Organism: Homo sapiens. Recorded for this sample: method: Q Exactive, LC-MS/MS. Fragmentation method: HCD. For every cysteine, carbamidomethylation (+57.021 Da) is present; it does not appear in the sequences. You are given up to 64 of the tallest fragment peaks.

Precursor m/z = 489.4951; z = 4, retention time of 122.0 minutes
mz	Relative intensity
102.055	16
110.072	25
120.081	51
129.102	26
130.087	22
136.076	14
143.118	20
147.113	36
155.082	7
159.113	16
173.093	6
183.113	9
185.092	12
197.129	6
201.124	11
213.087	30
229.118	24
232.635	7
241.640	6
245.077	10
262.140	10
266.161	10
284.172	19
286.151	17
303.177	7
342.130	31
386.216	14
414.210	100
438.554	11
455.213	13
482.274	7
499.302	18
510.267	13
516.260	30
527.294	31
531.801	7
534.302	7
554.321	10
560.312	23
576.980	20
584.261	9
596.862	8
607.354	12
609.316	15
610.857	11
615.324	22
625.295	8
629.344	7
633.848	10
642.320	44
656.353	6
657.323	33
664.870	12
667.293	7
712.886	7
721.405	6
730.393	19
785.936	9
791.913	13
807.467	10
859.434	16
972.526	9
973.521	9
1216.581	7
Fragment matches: 414.21 -> b3, 642.32 -> b5, 147.11 -> y1, 657.32 -> y11²⁺, 342.13 -> internal PDE, 527.29 -> b4, 516.26 -> y4, 213.09 -> internal DP, 129.10 -> y1-H2O, 110.07 -> Imm-H, 229.12 -> internal LD, 130.09 -> y1-NH3, 284.17 -> y2, 730.39 -> y6, 499.30 -> a4, 286.15 -> b2, 102.06 -> Imm-E, 859.43 -> y7, 386.22 -> a3, 510.27 -> b4-NH3, 455.21 -> internal PDEL, 185.09 -> internal DP-CO, 201.12 -> internal LD-CO, 438.55 -> y11³⁺, 245.08 -> internal DE, 266.16 -> y2-H2O, 973.52 -> y8 iso1, 972.53 -> y8, 625.30 -> b5-NH3, 1216.58 -> y10, 629.34 -> y5
Proposed peptides:
* REQLDPDELETITMHK | 99%
Modified residues: none; Formula: C82H135N23O30S; Calculated monoisotopic mass: 1953.9466 Da; Precursor mass error: +2.4 ppm; Bond coverage: 12 of 15; Protein match: UDP-glucose:glycoprotein glucosyltransferase 1 (UGGT1, Q9NYU2); Location: 643-658; Measured neutral mass: 1953.951 Da